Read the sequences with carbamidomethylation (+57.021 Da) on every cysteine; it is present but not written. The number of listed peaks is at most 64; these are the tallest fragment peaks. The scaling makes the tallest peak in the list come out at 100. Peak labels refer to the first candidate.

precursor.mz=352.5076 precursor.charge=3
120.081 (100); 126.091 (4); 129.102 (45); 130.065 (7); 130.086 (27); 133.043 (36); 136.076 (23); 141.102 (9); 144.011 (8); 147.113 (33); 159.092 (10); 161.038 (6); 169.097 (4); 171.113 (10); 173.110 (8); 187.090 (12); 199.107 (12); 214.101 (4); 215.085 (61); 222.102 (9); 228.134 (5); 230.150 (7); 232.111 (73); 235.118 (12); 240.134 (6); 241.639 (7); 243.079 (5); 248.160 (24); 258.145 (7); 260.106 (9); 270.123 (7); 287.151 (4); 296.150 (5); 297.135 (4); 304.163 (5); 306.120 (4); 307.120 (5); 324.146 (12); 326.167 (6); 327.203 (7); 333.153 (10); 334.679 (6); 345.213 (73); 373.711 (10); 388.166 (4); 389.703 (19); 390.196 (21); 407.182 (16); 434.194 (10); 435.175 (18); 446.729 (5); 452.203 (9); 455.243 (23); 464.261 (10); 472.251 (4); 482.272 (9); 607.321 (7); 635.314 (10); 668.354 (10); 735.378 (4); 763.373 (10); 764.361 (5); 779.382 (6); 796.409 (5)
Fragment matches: 129.102 (y1-H2O), 130.086 (y1-NH3), 133.043 (a1), 147.113 (y1), 159.092 (immonium W), 171.113 (internal-PT-CO), 173.110 (y3²⁺), 199.107 (internal-PT), 228.134 (internal-VQ), 230.150 (y2-H2O), 232.111 (a2), 235.118 (internal-HP), 241.639 (y4²⁺), 248.160 (y2), 260.106 (b2), 296.150 (internal-WH-CO), 324.146 (internal-WH), 326.167 (y5-NH3²⁺), 327.203 (y3-H2O), 334.679 (y5²⁺), 345.213 (y3), 388.166 (b3), 389.703 (y6-H2O²⁺), 390.196 (y6-NH3²⁺), 452.203 (internal-QWH), 464.261 (y4-H2O), 482.272 (y4), 668.354 (y5), 779.382 (y6-NH3), 796.409 (y6)
Potential peptides: {"CVQWHPTK": "99%"}
Mods: only the fixed ones
Mass error: -0.8 ppm
Share of listed intensity explained: 55%
Bond coverage: 6 of 7
Source protein: Pre-mRNA 3' end processing protein WDR33-like isoform X1 (LOC113492866, A0A7E5VDM2)
Protein positions: 273-280
Protein's organism: Trichoplusia ni

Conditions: The sample is from Trichoplusia ni. Recorded for this sample: strain: High Five cells; material: purified recombinant human UBR4/KCMF1/CALM1 complex with copurified insect proteins; extract: HisTrap affinity and size-exclusion purification. The sample was digested using trypsin. Instrument: Orbitrap Exploris 480; fragmentation: HCD.